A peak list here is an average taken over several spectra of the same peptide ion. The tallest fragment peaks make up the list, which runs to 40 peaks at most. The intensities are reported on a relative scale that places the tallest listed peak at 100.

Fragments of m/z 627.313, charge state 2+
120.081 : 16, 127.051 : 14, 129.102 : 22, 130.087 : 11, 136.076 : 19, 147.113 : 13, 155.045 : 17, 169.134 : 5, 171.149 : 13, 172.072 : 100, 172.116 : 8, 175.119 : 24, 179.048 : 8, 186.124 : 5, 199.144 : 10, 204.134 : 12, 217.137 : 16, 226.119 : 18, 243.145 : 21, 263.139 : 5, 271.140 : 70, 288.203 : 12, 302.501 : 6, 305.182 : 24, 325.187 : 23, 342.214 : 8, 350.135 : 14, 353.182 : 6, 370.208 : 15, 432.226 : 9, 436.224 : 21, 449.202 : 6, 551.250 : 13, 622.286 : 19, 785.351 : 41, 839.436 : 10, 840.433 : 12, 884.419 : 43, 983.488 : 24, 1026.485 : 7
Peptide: GNVVVYADMTGK
Assignment confidence: confident
PTMs: none
Molecular formula: C54H88N14O18S
Calculated mass: 1252.6122 Da
Species: Escherichia coli
Order not fixed by the main ion series: G1-N2
Fragment assignments: {"129.102": "y1-H2O", "130.087": "y1-NH3", "136.076": "immonium Y", "147.113": "y1", "155.045": "b2-NH3", "171.149": "internal VV-CO", "172.072": "b2", "186.124": "y2-H2O", "199.144": "internal VV", "204.134": "y2", "243.145": "a3", "263.139": "internal VY", "271.140": "b3", "305.182": "y3", "342.214": "a4", "350.135": "internal YAD", "353.182": "b4-NH3", "370.208": "b4", "436.224": "y4", "449.202": "internal VYAD", "551.250": "y5", "622.286": "y6", "785.351": "y7", "884.419": "y8", "983.488": "y9"}

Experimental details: Sample organism: Escherichia coli. For these spectra the fragmentation method was HCD.